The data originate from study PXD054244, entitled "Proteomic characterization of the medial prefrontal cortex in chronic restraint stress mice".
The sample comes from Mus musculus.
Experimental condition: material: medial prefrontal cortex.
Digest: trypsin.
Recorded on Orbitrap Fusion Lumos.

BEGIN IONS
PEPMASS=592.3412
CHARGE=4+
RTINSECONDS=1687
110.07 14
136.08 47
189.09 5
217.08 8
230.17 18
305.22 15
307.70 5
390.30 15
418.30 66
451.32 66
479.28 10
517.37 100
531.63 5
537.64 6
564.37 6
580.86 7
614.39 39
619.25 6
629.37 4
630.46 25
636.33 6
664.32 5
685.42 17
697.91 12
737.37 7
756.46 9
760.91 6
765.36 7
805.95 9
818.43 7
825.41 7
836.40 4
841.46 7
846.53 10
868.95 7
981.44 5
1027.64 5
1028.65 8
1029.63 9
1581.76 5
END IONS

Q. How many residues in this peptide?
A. A total of 16 residues.

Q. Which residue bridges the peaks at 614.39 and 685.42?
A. Observed 71.03, residue mass 71.04, matched to alanine (A).

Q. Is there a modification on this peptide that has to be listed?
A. Yes. The peptide carries the following: a TMTpro tag on the N-terminus and a TMTpro tag on K16.

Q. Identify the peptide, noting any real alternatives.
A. [TMTpro]-IVITDTGRPHSEAAYK[TMTpro]
Est. probability: 99%

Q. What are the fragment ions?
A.
451.32 y1
614.39 y2
307.70 y2^2
685.42 y3
756.46 y4
760.91 y11^2
818.43 y12^2
868.95 y13^2
418.30 b1
517.37 b2
630.46 b3
846.53 b5
580.86 b8^2
697.91 b10^2
805.95 b12^2
537.64 b12^3
841.46 b13^2
390.30 a1
189.09 int(TD-28)
217.08 int(TD)
110.07 Imm-H
136.08 Imm-Y
305.22 intact tag

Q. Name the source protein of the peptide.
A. Contactin-associated protein-like 4 (Cntnap4, Q99P47), residues 766 to 781.

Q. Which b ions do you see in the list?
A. b1, b2, b3, b5, b8, b10, b12 and b13.

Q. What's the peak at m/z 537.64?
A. m/z 537.64 is assigned as b12^3, that is, the first 12 residues (IVITDTGRPHSE), charge 3+.